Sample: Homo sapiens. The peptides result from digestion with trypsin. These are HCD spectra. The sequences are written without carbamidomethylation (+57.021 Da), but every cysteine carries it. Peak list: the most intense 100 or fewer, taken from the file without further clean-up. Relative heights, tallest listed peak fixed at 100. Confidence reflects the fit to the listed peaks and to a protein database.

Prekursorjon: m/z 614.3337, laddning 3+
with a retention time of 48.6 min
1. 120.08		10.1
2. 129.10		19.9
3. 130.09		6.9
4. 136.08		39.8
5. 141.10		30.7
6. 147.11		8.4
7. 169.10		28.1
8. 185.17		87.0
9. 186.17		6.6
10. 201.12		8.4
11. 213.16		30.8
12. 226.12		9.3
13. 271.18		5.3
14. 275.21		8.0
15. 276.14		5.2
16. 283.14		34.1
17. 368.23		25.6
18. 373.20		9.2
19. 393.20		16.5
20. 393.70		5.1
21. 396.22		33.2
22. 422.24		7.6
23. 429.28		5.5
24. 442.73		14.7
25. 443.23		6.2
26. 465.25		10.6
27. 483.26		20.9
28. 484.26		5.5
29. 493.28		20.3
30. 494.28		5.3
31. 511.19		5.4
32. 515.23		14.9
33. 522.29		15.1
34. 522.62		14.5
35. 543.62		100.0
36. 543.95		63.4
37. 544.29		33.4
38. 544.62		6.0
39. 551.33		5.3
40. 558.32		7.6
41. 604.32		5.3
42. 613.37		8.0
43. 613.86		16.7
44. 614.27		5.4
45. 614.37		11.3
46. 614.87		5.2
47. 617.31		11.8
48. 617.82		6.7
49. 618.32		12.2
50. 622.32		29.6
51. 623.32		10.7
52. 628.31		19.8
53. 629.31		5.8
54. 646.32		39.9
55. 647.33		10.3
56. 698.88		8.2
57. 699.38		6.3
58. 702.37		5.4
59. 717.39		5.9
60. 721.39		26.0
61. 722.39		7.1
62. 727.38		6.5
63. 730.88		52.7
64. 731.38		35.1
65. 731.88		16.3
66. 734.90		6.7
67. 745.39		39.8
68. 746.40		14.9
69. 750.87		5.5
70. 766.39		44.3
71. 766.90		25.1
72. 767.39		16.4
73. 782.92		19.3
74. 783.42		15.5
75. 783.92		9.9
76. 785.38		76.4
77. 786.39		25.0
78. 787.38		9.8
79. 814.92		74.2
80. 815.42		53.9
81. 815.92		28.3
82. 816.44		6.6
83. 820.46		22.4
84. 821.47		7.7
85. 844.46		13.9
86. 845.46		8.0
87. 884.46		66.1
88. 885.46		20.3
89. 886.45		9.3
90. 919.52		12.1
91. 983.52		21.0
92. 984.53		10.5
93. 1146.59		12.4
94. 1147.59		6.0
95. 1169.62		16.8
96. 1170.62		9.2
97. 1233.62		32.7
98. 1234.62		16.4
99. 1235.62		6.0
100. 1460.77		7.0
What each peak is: 147.11: y1, 275.21: y2, 422.24: y3, 493.28: y4, 622.32: y5, 785.38: y6, 393.20: y6^2, 884.46: y7, 442.73: y7^2, 983.52: y8, 1146.59: y9, 1233.62: y10, 617.31: y10^2, 702.37: y12^2, 730.88: y13^2, 766.39: y14^2, 814.92: y15^2, 543.62: y15^3, 213.16: b2, 129.10: y1-H2O, 130.09: y1-NH3, 429.28: y4-CH4SO, 604.32: y5-H2O, 721.39: y6-CH4SO, 820.46: y7-CH4SO, 919.52: y8-CH4SO, 483.26: y8-H2O^2, 1169.62: y10-CH4SO, 698.88: y13-CH4SO^2, 782.92: y15-CH4SO^2, 185.17: a2, 141.10: int PA-CO, 169.10: int PA, 201.12: int IS, 226.12: int PAG, 276.14: int M[+15.9949]K, 283.14: int PAGG, 396.22: int PAGGI, 511.19: int YEAM[+15.9949], 136.08: Imm-Y, 186.17: a2+i, 393.70: y6^2+i, 443.23: y7^2+i, 494.28: y4+i, 543.95: y15^3+i, 544.29: y15^3+2i, 544.62: y15^3+3i, 617.82: y10^2+i, 623.32: y5+i, 699.38: y13-CH4SO^2+i, 722.39: y6-CH4SO+i, 731.38: y13^2+i, 731.88: y13^2+2i, 766.90: y14^2+i, 767.39: y14^2+2i, 783.42: y15-CH4SO^2+i, 783.92: y15-CH4SO^2+2i, 786.39: y6+i, 787.38: y6+2i, 815.42: y15^2+i, 815.92: y15^2+2i, 821.47: y7-CH4SO+i, 885.46: y7+i, 984.53: y8+i, 1147.59: y9+i, 1170.62: y10-CH4SO+i, 1234.62: y10+i, 1235.62: y10+2i
Sequence: VLPAGGISYVVYEAM[+15.9949]KK - secure, 99%
Modifications: oxidation on M15
Molecular formula: C85H137N19O24S
Mass error: -0.6 ppm
Explained intensity: 80%
Cleavages seen: 14 of 16
Protein: Mitochondrial carrier protein SCaMC-3L (SLC25A41, Q8N5S1)
Residues: 350-366